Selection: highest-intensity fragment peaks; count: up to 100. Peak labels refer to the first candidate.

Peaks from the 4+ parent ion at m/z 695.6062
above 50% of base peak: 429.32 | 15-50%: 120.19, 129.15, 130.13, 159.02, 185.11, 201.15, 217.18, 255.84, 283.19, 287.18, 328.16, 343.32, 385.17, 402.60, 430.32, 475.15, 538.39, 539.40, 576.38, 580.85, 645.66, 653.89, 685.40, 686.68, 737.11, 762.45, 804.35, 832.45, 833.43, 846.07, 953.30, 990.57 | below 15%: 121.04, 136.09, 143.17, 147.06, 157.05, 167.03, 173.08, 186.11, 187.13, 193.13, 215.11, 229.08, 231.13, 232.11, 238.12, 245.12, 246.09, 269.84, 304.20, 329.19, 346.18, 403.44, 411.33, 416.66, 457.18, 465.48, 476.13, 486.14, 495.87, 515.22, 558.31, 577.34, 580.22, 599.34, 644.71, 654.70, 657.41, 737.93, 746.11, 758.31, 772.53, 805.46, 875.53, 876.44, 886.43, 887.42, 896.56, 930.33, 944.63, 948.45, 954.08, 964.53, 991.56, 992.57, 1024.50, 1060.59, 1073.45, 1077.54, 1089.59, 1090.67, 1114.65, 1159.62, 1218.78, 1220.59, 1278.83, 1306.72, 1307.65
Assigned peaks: y1 (147.06), y4 (429.32), y5 (576.38), y6 (762.45), y7 (875.53), y8 (990.57), y8 2+ (495.87), y9 (1089.59), y10 (1218.78), y11 2+ (645.66), b2 (304.20), b3 2+ (201.15), b4 (538.39), b4 2+ (269.84), b5 (685.40), b5 2+ (343.32), b6 (832.45), b6 2+ (416.66), b7 2+ (465.48), b10 (1306.72), b10 2+ (653.89), b12 2+ (746.11), b14 2+ (846.07), b16 2+ (953.30), y1-H2O (129.15), y4-H2O (411.33), b2-NH3 (287.18), b9-H2O (1159.62), b13-H2O 2+ (772.53), b15-H2O 2+ (886.43), a5 (657.41), immonium F (120.19), immonium W (159.02), b4 13C (539.40), y5 13C (577.34), b6 13C (833.43), y7 13C (876.44), y8 13C (991.56)
Possible peptides:
1) FRPHFFPFTEPSAEVDIWFPGKK (99%)
PTMs: none; Precursor mass error: -0.1 ppm; Backbone bonds with an ion: 16 of 22; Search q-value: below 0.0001; From protein: Phenylalanine--tRNA ligase alpha subunit (pheS, I7FN65); Protein's organism: Mycolicibacterium smegmatis; Observed mass: 2778.396 Da; Stretches of unproven order: F1-R2, F8-E10, P11-S12, P20-K22

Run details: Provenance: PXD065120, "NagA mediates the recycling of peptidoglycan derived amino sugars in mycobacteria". The sample originates from Mycolicibacterium smegmatis. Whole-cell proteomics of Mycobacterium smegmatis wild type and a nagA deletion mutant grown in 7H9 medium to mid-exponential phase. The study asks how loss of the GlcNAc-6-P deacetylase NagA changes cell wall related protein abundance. Peptides were produced with trypsin as the protease. Instrument for these spectra: Orbitrap Fusion. Low-resolution MS/MS; allow 0.5 m/z on fragment masses.